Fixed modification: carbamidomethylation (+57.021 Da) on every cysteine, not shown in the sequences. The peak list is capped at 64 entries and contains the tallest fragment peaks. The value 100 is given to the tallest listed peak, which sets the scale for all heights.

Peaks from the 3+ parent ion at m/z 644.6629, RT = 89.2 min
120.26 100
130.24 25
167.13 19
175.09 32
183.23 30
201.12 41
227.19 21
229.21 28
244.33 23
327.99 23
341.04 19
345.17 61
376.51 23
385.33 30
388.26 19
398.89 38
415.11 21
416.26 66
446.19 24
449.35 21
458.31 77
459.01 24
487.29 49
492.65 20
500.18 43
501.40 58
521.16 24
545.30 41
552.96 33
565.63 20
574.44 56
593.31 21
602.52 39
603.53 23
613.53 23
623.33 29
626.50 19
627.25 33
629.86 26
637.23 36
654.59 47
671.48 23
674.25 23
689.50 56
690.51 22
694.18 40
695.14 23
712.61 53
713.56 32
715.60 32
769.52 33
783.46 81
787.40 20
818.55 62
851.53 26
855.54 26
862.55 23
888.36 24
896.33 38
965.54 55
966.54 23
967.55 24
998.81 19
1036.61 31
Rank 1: LGIDPSEAIAFEDSAAGIR [0.99]
Modified residues: none
Elemental formula: C84H134N22O30
Bonds covered: 11 of 18
Observed mass: 1930.967 Da
Stretches of unproven order: L1-E7, G17-I18
Peak labels:
y1	175.09
y3	345.17
y4	416.26
y5	487.29
y5(2+)	244.33
y6	574.44
y7	689.50
y8	818.55
y9	965.54
y10	1036.61
b7	712.61
b8	783.46
b10	967.55
b12-H2O(2+)	613.53
imm. F	120.26
y7 M+1	690.51
b7 M+1	713.56
y9 M+1	966.54

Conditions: The sample comes from Methylorubrum extorquens PA1. Conditions of this sample: strain: PA1; material: bacterial cells. Digestion enzyme: trypsin. Acquired on Orbitrap Fusion with HCD. Expect fragment mass errors of up to 0.5 m/z.